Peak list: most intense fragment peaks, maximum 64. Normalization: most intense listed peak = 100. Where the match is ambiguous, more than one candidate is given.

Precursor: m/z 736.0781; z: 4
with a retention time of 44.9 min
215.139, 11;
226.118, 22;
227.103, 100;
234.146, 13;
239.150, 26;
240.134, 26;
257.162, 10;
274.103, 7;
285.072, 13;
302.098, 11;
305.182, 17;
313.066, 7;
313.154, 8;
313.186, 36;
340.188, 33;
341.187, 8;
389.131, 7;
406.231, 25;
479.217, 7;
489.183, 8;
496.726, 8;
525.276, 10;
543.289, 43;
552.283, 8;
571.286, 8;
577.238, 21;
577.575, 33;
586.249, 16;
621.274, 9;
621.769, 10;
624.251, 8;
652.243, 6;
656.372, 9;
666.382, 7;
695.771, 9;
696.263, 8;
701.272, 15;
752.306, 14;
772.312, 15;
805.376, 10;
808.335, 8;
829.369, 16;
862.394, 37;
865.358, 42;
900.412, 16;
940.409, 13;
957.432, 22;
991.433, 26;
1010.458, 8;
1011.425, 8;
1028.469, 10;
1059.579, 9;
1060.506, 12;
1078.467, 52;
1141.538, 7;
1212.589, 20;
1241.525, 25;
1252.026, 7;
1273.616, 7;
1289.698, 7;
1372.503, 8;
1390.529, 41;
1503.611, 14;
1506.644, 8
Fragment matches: y2 = 234.15, y3 = 305.18, y4 = 406.23, y5 = 543.29, y6 = 656.37, y7 = 805.38, y8 = 862.39, y9 = 991.43, y10 = 1078.47, y11 = 1241.53, y11++ = 621.27, y12 = 1390.53, y12++ = 695.77, y13 = 1503.61, y13++ = 752.31, y15++ = 865.36, y15+++ = 577.24, y19+++ = 701.27, y26+++ = 957.43, b3 = 313.19, b6 = 666.38, b11 = 1141.54, b11++ = 571.29, b12 = 1212.59, y5-H2O = 525.28, y12-H2O = 1372.50, internal PQ = 226.12, internal PE = 227.10, internal QK = 257.16, internal SAD = 274.10, internal C[+45.9877]Y-CO = 285.07, internal ADD = 302.10, internal C[+45.9877]Y = 313.07, internal PEI = 340.19, internal SADD = 389.13, internal PEIC[+45.9877] = 489.18, internal PQSSAD = 586.25, y15+++ isotope = 577.58
Best match: AIQKPQSSADDAPEIC[+45.9877]YSEGC[+45.9877]IHTASK
ID confidence: 99%
PTMs: methylthio (MMTS) blocking on C16 and methylthio (MMTS) blocking on C21 | Chemical formula: C121H193N33O44S4 | Calculated mass: 2940.2762 Da | Precursor error: +2.4 ppm | Explained intensity: 74% | Protein match: Neprilysin-2-like (LOC103516775, A0A1S3DE08) | Organism: Diaphorina citri | Neutral mass: 2940.283 Da | Order taken from the database: I2-Q3, K4-Q6, A9-D11, P13-E14, S26-K27

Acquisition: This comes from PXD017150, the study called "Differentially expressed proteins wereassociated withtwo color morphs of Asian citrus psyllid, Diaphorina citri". Sampled organism(s): Diaphorina citri. The protein sample was treated with trypsin for digestion. Instrument used: Q Exactive.